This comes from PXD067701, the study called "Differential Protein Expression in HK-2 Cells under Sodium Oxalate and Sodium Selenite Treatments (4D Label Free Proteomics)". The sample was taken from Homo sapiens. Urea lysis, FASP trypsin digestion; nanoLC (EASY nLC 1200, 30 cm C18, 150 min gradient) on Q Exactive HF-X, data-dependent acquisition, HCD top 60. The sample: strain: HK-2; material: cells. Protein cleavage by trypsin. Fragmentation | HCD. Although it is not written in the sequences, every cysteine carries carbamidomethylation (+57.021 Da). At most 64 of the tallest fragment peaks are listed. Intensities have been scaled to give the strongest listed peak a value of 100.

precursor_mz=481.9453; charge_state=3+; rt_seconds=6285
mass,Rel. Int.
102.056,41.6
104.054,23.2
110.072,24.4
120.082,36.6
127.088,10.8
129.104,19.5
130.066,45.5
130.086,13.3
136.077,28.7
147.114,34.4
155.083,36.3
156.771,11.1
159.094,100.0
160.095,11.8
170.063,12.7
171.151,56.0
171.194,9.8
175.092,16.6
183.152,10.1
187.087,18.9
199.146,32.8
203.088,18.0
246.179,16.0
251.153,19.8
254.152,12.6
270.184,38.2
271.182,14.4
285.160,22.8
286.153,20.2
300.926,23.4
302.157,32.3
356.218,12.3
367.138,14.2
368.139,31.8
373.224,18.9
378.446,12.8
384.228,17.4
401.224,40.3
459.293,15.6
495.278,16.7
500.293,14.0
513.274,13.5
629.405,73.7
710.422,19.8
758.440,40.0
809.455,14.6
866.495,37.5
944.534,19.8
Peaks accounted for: 102.056 immonium E, 104.054 immonium M, 129.104 y1-H2O, 130.086 y1-NH3, 147.114 y1, 159.094 immonium W, 160.095 immonium W M+1, 171.151 a2, 175.092 int AM-CO, 199.146 b2, 203.088 int AM, 246.179 y2, 270.184 b3, 285.160 int GLN, 302.157 int VAM, 384.228 int GLNV, 401.224 b4, 459.293 y4, 500.293 b5, 629.405 y6, 758.440 y7, 944.534 y8
Peptide: VVAMVWEGLNVVK
Match probability: 99%
Modifications: none | Elemental formula: C67H110N16O17S | Theoretical neutral mass: 1442.7956 Da | Share of listed intensity explained: 57% | Cleavages seen: 9 of 12 | Precursor neutral mass: 1442.814 Da | Specificity: one end was not made by the enzyme